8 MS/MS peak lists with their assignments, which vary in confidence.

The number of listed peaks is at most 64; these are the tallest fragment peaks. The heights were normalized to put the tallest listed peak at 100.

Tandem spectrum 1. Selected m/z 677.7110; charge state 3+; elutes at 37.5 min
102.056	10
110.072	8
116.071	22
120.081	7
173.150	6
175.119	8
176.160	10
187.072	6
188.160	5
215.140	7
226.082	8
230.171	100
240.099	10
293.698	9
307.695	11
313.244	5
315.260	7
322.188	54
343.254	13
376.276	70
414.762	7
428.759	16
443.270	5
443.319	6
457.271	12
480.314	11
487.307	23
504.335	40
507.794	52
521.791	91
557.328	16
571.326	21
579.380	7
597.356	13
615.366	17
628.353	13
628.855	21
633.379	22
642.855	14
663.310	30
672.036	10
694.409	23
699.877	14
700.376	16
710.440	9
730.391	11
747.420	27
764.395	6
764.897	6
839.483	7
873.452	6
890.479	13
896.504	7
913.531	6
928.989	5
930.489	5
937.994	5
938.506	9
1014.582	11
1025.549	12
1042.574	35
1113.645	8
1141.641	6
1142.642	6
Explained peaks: 376.276 is y1 | 504.335 is y2 | 633.379 is y3 | 747.420 is y4 | 890.479 is y5 | 307.695 is b3 2+ | 428.759 is b5 2+ | 913.531 is b6 | 457.271 is b6 2+ | 1042.574 is b7 | 521.791 is b7 2+ | 1141.641 is b8 | 571.326 is b8 2+ | 642.855 is b9 2+ | 699.877 is b10 2+ | 764.395 is b11 2+ | 487.307 is y2-NH3 | 615.366 is y3-H2O | 730.391 is y4-NH3 | 873.452 is y5-NH3 | 597.356 is b3-NH3 | 710.440 is b4-NH3 | 839.483 is b5-NH3 | 896.504 is b6-NH3 | 1025.549 is b7-NH3 | 1014.582 is a7 | 1113.645 is a8 | 672.036 is precursor-NH3 3+ | 187.072 is internal EG | 102.056 is immonium E | 230.171 is whole tag | 700.376 is b10 2+ isotope | 764.897 is b11 2+ isotope | 1142.642 is b8 isotope
Top hit: [TMT6plex]-VRELEGEVE[Methyl]NEQK[TMT6plex]
Chance of being right: 90%
Alternative assignments: none

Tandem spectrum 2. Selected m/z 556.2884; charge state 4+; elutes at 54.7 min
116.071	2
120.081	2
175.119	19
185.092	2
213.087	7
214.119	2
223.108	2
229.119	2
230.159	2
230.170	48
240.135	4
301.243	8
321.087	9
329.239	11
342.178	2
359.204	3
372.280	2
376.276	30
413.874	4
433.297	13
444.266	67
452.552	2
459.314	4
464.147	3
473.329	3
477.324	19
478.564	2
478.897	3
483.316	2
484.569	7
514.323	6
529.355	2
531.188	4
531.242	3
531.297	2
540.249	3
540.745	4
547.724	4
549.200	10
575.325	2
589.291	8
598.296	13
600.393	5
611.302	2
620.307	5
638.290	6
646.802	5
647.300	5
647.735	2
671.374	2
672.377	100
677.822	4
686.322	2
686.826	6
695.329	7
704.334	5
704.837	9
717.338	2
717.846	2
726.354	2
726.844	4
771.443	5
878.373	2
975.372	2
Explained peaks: 376.276 is y1 | 477.324 is y2 | 620.307 is y9 2+ | 677.822 is y10 2+ | 726.354 is y11 2+ | 329.239 is b1 | 444.266 is b2 | 672.377 is b4 | 771.443 is b5 | 459.314 is y2-H2O | 230.159 is y2-H2O 2+ | 575.325 is y3-NH3 | 611.302 is y9-H2O 2+ | 717.338 is y11-H2O 2+ | 301.243 is a1 | 529.355 is a3 | 185.092 is internal PD-CO | 213.087 is internal PD | 214.119 is internal VN | 229.119 is internal DI | 230.170 is whole tag | 717.846 is y11-H2O 2+ isotope
Top hit: [TMT6plex]-VDIDVPDVNIEGPDTK[TMT6plex], carrying a calcium ion in place of two protons (+37.947 Da) at an undetermined site
Chance of being right: 90%
Alternative assignments: none

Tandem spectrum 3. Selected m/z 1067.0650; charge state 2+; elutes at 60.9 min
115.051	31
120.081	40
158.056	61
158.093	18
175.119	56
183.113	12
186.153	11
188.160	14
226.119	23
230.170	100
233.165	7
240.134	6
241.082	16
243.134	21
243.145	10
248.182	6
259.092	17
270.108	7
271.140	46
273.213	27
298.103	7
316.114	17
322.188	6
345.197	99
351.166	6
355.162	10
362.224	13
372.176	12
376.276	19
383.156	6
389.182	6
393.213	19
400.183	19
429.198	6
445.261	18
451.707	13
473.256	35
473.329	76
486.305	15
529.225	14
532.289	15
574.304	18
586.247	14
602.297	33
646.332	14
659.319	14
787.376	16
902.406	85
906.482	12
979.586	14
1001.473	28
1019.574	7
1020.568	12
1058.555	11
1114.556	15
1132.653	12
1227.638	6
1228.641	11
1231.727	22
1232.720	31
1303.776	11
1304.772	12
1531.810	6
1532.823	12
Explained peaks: 175.119 is y1 | 322.188 is y2 | 646.332 is y5 | 906.482 is y7 | 1019.574 is y8 | 1132.653 is y9 | 1231.727 is y10 | 345.197 is b1 | 473.256 is b2 | 602.297 is b3 | 659.319 is b4 | 787.376 is b5 | 902.406 is b6 | 1001.473 is b7 | 1114.556 is b8 | 1227.638 is b9 | 158.093 is y1-NH3 | 532.289 is y4-NH3 | 445.261 is a2 | 574.304 is a3 | 1058.555 is precursor-NH3 2+ | 400.183 is internal GQDV | 120.081 is immonium F | 230.170 is whole tag | 1232.720 is y10 isotope
Top hit: [TMT6plex]-DQEGQDVLLFID[Dehydrated]NIFR
Chance of being right: 90%
Alternative assignments: none

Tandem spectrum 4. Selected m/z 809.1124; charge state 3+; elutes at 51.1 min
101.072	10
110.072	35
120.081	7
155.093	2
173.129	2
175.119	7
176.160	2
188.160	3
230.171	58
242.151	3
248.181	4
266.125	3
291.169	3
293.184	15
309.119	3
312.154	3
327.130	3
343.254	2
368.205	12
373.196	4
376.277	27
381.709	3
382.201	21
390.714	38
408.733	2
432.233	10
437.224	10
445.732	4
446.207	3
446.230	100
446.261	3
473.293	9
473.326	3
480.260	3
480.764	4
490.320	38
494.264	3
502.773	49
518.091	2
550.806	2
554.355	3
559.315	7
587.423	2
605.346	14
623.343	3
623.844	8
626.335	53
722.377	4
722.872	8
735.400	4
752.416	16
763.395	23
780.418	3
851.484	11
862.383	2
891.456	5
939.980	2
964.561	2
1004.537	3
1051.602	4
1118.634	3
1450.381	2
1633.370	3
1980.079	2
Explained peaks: 376.277 is y1 | 490.320 is y2 | 605.346 is y3 | 752.416 is y4 | 851.484 is y5 | 964.561 is y6 | 1051.602 is y7 | 343.254 is b1 | 626.335 is b4 | 763.395 is b5 | 382.201 is b5 2+ | 891.456 is b6 | 446.230 is b6 2+ | 1004.537 is b7 | 502.773 is b7 2+ | 559.315 is b8 2+ | 623.343 is b9 2+ | 473.293 is y2-NH3 | 373.196 is b5-H2O 2+ | 437.224 is b6-H2O 2+ | 494.264 is b7-NH3 2+ | 550.806 is b8-NH3 2+ | 722.377 is b11-H2O 2+ | 722.872 is b11-NH3 2+ | 735.400 is a5 | 242.151 is internal QL | 266.125 is internal HQ | 101.072 is immonium Q | 110.072 is immonium H | 120.081 is immonium F | 230.171 is whole tag
Top hit: [TMT6plex]-LEGD[Dehydrated]HQLLQESLVFDNK[TMT6plex]
Chance of being right: 75%
Alternative assignments: [TMT6plex]-LE[Dehydrated]GDHQLLQESLVFDNK[TMT6plex] (confidence 10%)
The peaks do not settle the modification site.

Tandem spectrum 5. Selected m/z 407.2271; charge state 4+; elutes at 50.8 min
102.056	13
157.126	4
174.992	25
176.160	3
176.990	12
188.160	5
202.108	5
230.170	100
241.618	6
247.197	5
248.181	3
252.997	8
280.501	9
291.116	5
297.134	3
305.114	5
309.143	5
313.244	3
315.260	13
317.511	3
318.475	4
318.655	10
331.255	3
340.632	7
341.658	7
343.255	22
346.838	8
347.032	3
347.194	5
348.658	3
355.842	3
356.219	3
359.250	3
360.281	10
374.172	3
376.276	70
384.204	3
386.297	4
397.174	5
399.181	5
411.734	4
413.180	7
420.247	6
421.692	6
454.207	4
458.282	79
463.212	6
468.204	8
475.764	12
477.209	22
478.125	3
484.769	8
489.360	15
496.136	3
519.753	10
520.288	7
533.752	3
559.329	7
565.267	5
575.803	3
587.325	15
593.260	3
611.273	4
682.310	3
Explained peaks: no assignments
Top hit: none found

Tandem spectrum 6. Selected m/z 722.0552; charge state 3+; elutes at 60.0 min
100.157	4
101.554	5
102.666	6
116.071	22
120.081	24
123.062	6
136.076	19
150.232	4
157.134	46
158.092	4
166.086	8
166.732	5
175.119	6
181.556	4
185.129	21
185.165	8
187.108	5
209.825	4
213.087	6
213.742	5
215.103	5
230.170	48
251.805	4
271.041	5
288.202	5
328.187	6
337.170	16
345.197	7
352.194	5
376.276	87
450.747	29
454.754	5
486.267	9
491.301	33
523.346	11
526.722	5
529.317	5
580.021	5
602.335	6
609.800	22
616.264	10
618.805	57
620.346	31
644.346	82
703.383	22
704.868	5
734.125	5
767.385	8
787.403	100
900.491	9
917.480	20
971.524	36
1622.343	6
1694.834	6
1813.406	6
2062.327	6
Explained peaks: 376.276 is y1 | 491.301 is y2 | 620.346 is y3 | 767.385 is y4 | 345.197 is b1 | 529.317 is b3 | 644.346 is b4 | 787.403 is b5 | 900.491 is b6 | 971.524 is b7 | 602.335 is y3-H2O | 703.383 is y4-CH4SO | 917.480 is y6-CH4SO | 157.134 is internal LA-CO | 185.129 is internal LA | 187.108 is internal VD-CO | 215.103 is internal VD | 328.187 is internal E[Methyl]LA | 230.170 is whole tag
Top hit: [TMT6plex]-DLADE[Methyl]LALVDVM[Oxidation]EDK[TMT6plex]
Chance of being right: 90%
Alternative assignments: none

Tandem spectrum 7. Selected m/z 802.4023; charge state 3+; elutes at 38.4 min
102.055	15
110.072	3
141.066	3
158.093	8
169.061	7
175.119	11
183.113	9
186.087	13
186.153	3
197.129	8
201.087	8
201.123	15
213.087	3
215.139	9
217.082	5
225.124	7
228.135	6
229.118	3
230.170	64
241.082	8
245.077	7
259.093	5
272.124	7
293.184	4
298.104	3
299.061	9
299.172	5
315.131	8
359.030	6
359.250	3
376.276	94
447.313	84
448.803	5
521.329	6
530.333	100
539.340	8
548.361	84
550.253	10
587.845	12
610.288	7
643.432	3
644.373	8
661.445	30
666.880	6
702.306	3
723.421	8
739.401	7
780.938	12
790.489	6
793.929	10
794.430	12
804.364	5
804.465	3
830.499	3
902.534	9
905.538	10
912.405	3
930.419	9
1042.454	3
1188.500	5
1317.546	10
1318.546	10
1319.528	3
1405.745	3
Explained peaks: 376.276 is y1 | 447.313 is y2 | 548.361 is y3 | 661.445 is y4 | 790.489 is y5 | 229.118 is b2 | 930.419 is b8 | 1188.500 is b10 | 1317.546 is b11 | 359.250 is y1-NH3 | 643.432 is y4-H2O | 912.405 is b8-H2O | 102.055 is a1 | 201.123 is a2 | 158.093 is internal NA-CO | 186.087 is internal NA | 197.129 is internal LT-H2O | 201.087 is internal AE | 215.139 is internal LT | 217.082 is internal ED-CO | 228.135 is internal IN | 241.082 is internal EE-H2O | 245.077 is internal ED | 259.093 is internal EE | 299.172 is internal INA | 315.131 is internal NAE | 230.170 is whole tag | 1318.546 is b11 isotope
Top hit: EVTERAEDEEEINAELTAK[TMT6plex]
Chance of being right: 99%
Alternative assignments: none

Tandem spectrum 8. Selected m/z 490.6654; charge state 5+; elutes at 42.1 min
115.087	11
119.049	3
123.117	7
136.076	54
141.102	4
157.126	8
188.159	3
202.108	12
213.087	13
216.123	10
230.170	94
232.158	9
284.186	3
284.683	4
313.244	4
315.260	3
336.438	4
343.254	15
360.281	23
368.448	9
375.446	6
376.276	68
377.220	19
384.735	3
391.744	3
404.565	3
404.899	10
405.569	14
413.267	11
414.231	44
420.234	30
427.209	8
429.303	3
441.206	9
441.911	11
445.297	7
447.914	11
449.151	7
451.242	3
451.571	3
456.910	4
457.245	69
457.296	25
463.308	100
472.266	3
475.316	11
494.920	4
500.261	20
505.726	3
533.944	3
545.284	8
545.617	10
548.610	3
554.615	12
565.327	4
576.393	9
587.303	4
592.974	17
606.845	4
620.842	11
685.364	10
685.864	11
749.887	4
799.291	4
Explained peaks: 376.276 is y1 | 463.308 is y2 | 232.158 is y2 2+ | 576.393 is y3 | 343.254 is b1 | 457.296 is b2 | 685.364 is b7 2+ | 749.887 is b8 2+ | 445.297 is y2-H2O | 315.260 is a1 | 429.303 is a2 | 136.076 is immonium Y | 230.170 is whole tag | 685.864 is b7 2+ isotope
Top hit: [TMT6plex]-LNYK[TMT6plex]PQEEYPDLSK[TMT6plex] with a calcium ion in place of two protons (+37.947 Da) (unlocalised)
Chance of being right: 90%
Alternative assignments: none

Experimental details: The specimen is from Mus musculus. Digestion: trypsin. Run on Q Exactive, fragmented with HCD.